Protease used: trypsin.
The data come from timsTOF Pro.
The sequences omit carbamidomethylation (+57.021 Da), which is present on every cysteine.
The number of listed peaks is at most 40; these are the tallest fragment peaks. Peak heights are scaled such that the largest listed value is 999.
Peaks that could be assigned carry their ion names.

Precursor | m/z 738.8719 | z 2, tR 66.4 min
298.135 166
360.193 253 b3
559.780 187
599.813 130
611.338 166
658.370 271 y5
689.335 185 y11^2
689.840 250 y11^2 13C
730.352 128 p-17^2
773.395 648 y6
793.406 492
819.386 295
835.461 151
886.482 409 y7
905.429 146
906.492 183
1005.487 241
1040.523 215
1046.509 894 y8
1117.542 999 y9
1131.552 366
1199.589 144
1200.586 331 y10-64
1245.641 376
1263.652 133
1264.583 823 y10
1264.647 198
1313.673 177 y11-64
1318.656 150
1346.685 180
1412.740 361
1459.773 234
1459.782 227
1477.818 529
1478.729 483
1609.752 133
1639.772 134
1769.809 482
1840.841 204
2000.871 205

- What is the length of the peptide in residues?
  It contains 12 residues.

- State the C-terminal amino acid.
  Arginine, i.e. R.

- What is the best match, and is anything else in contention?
  VLM[Oxidation]ACLDCPLLR
Estimated confidence: firm, 99%
Not ruled out: none found